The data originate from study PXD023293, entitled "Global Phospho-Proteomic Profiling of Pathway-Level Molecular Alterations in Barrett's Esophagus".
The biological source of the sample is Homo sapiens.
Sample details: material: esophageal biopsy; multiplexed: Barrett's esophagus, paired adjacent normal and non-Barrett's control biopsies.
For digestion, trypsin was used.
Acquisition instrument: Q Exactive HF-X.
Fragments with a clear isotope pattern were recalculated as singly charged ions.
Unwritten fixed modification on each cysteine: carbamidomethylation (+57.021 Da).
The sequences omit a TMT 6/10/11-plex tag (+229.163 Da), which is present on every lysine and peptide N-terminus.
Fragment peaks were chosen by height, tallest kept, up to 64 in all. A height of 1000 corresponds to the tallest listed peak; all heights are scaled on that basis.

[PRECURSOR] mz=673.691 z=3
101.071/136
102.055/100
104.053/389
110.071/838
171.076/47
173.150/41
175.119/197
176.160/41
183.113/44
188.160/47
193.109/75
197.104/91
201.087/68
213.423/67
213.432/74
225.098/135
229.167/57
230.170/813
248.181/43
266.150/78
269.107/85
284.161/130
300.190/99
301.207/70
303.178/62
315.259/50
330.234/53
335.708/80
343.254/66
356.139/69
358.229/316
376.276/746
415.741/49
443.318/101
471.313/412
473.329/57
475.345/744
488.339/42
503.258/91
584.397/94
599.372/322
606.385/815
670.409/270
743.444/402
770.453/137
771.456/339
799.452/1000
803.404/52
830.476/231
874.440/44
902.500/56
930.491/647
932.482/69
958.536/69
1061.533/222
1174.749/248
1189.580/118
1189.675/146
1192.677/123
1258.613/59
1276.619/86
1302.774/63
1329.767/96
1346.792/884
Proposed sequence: QLQAEMMQSHMVK, 99%
Modified residues: only the fixed ones
Chemical formula: C80[13C]8H149N21[15N]2O24S3
Matched intensity: 73%
Bond coverage: 12 of 12
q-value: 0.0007
From protein: von Willebrand factor A domain-containing protein 8 (VWA8, A3KMH1)
Protein's organism: Homo sapiens
Neutral mass: 2018.051 Da
Interpreted peaks: immonium Q at 101.071, immonium E at 102.055, immonium M at 104.053, immonium H at 110.071, int SH-CO at 197.104, int AE at 201.087, int SH at 225.098, whole tag at 230.170, int HM at 269.107, a1 at 330.234, int SHM at 356.139, b1 at 358.229, y1 at 376.276, y5²⁺ at 415.741, a2 at 443.318, b2 at 471.313, y2 at 475.345, b3 at 599.372, y3 at 606.385, b4 at 670.409, y4 at 743.444, a5 at 771.456, b5 at 799.452, y5 at 830.476, a6 at 902.500, b6 at 930.491, y6 at 958.536, b7 at 1061.533, b9-H2O at 1258.613, b9 at 1276.619